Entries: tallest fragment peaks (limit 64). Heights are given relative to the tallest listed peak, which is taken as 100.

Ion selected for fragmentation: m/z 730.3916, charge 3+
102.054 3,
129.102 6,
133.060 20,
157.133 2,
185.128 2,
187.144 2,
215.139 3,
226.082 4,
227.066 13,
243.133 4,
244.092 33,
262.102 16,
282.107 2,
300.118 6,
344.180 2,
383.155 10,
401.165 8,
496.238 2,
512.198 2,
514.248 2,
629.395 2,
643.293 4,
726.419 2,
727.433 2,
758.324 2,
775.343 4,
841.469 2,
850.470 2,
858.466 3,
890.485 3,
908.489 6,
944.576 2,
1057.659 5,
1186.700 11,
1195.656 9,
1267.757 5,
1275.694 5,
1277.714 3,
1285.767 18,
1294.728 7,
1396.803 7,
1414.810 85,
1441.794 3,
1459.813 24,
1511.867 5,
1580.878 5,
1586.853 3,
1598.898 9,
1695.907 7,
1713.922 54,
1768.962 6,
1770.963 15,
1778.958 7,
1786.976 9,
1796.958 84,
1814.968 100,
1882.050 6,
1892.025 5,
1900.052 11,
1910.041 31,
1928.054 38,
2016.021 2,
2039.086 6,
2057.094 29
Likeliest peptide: KTLTGKTITLEVEPSDTIEN, probability 99%
Chemical formula: C94H161N23O36
Precursor error: +2.5 ppm
Cleavages seen: 12 of 19
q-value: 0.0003
Order not fixed by the main ion series: K1-K6, T7-T9
Fragment assignments: 1814.97 b17; 1414.81 b13; 1796.96 b17-H2O; 1713.92 b16; 1928.05 b18; 244.09 y2-H2O; 1910.04 b18-H2O; 2057.09 b19; 133.06 y1; 1285.77 b12; 262.10 y2; 1186.70 b11; 1900.05 a18; 1786.98 a17; 1598.90 b15; 401.17 int. PSDT; 1396.80 b13-H2O; 1695.91 b16-H2O; 2039.09 b19-H2O; 300.12 int. PSD; 1057.66 b10; 1580.88 b15-H2O; 1267.76 b12-H2O; 1511.87 b14; 643.29 int. PSDTIE; 775.34 y7; 243.13 int. LE; 215.14 int. TL; 102.05 immonium E; 629.40 b6; 344.18 int. TLE; 514.25 int. PSDTI; 944.58 b9; 187.14 int. TL-CO; 282.11 int. PSD-H2O; 758.32 y7-NH3

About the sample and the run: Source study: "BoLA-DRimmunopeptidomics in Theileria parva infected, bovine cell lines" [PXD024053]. The sample comes from Bos taurus. The peptides were measured without protease digestion.